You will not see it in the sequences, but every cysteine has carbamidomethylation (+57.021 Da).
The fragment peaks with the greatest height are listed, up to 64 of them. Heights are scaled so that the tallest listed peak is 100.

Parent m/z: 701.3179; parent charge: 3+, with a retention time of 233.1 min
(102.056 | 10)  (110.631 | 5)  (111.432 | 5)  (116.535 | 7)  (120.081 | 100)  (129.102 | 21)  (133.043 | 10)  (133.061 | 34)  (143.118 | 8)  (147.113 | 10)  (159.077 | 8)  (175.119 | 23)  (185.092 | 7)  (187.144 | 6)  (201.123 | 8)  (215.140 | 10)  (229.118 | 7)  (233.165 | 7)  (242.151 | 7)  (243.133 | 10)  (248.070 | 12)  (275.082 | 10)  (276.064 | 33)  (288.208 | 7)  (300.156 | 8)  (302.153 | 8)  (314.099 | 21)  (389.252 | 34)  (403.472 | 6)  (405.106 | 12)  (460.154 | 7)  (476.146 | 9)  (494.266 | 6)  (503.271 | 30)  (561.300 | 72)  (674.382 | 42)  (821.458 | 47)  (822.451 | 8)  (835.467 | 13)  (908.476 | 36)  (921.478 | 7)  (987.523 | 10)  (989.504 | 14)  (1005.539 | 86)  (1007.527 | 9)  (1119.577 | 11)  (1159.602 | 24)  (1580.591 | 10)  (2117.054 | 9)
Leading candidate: DCEASLFCNPSFIGDTLR 0.99
Modified residues: only the fixed ones | Calculated mass: 2100.9245 Da | Share of listed intensity explained: 71% | Backbone bonds with an ion: 12 of 17 | Taxon: Homo sapiens | Order not shown by the fragments: D1-C2, S5-C8, G14-D15
Annotated peaks: Imm-E = 102.06; Imm-F = 120.08; Imm-C(cam) = 133.04; internal AS = 159.08; y1 = 175.12; internal PS = 185.09; internal TL-28 = 187.14; internal SL = 201.12; internal TL = 215.14; a2 = 248.07; internal CN = 275.08; b2 = 276.06; y2 = 288.21; y3 = 389.25; b3 = 405.11; b4 = 476.15; y9-18^2 = 494.27; y9^2 = 503.27; y5 = 561.30; y6 = 674.38; y7 = 821.46; y8 = 908.48; y9-18 = 987.52; y9 = 1005.54; y10 = 1119.58

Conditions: Source species: Homo sapiens. Recorded for this sample: fraction: 09. The enzyme used for digestion was trypsin. Fragmented using HCD.